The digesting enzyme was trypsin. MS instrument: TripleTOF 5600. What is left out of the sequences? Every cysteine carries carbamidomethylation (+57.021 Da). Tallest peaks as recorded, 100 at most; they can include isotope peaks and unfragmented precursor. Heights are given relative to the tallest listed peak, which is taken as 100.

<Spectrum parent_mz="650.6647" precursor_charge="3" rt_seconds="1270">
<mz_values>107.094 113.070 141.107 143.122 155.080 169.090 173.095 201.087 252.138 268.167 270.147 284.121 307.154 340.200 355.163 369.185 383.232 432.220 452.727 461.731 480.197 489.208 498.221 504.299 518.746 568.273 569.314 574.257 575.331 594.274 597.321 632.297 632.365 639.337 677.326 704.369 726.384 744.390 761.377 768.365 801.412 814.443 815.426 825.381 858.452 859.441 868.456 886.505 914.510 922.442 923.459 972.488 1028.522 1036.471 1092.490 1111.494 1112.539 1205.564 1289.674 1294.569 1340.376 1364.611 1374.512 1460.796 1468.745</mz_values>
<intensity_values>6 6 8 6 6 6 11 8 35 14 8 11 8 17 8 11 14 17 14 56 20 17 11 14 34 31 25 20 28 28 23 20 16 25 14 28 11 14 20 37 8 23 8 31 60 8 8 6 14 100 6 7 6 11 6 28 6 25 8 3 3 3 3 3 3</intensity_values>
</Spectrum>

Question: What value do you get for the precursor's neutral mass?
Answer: 1948.972 Da, from (m/z − 1.00728) × 3.

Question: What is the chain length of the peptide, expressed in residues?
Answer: Residue count: 18.

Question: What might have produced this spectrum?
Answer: {"VDPATIFGLNPGEAFM[Oxidation]VR": "secure"}

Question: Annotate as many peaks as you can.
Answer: 922.442 = y8; 461.731 = y8(2+); 768.365 = y6; 518.746 = y9(2+); 825.381 = y7; 575.331 = y5-CH4SO; 704.369 = y6-CH4SO; 639.337 = y5; 597.321 = b6; 432.220 = int FGLN; 914.510 = b9; 452.727 = y8-H2O(2+); 677.326 = y12(2+); 744.390 = b7; 1036.471 = y9; 284.121 = int DPA; 726.384 = b7-H2O; 355.163 = int PGEA; 801.412 = b8; 859.441 = y16-H2O(2+); 868.456 = y16(2+); 972.488 = y9-CH4SO; 886.505 = a9; 1028.522 = b10

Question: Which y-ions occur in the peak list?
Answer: y5, y6, y7, y8, y9, y12 and y16.

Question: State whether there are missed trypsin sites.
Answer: None were missed.